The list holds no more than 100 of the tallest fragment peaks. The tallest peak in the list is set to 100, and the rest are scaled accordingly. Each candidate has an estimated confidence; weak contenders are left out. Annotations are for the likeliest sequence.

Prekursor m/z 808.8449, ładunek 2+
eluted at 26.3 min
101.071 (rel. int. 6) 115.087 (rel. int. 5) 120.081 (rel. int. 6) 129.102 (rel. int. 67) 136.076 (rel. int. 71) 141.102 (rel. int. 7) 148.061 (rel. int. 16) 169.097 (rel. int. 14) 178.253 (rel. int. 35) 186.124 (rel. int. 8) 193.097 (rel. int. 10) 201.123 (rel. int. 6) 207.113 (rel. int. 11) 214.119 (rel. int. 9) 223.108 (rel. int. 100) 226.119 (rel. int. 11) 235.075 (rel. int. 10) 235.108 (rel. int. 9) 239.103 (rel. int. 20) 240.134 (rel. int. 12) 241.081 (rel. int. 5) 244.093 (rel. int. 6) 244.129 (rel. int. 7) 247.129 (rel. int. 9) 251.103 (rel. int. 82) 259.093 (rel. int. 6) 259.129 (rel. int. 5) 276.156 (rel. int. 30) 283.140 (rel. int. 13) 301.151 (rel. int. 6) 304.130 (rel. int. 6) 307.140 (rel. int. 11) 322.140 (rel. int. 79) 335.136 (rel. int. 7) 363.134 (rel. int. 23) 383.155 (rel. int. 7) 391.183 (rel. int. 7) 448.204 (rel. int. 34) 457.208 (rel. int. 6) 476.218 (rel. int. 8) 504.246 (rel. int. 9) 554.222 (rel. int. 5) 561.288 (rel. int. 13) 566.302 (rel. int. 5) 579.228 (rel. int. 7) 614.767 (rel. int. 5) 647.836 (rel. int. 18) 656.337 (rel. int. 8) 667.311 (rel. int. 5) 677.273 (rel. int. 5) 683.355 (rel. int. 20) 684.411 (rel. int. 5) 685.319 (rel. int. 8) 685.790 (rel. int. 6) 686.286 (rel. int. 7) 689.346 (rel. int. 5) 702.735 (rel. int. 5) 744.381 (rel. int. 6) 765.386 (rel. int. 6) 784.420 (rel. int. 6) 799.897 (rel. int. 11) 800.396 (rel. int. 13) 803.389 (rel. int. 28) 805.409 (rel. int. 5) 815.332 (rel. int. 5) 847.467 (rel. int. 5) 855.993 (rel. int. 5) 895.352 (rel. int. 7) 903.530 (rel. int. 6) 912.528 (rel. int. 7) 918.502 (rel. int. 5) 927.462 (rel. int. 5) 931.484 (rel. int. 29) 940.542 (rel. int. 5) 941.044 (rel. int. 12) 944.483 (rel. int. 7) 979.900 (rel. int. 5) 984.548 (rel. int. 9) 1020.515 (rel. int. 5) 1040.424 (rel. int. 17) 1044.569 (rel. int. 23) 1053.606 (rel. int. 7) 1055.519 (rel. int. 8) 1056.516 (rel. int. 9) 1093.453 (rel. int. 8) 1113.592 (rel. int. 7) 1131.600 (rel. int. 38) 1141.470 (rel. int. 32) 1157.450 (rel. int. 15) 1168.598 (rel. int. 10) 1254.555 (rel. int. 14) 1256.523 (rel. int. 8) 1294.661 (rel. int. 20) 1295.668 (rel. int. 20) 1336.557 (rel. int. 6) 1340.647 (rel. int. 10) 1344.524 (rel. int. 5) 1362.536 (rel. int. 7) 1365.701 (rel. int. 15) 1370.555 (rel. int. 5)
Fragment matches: 148.061 y1 | 247.129 y2 | 1040.424 y10 | 1141.470 y11 | 1254.555 y12 | 235.075 b2 | 363.134 b3 | 476.218 b4 | 1157.450 b11 | 1256.523 b12 | 1370.555 b13 | 1093.453 b11-CH4SO | 335.136 a3 | 101.071 imm(Q)
Rank 1: M[+15.9949]SQLTGQNSGDVNVE with a sodium ion in place of a proton (+21.982 Da); the site is not settled
Probability: 0.40

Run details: Sample species: Homo sapiens. Sample details: material: cell lysate affinity pull-down; extract: anti-HA pull-down. For digestion, Glu-C was used. Peptides were fragmented with HCD and the spectra were recorded on Orbitrap Fusion Lumos.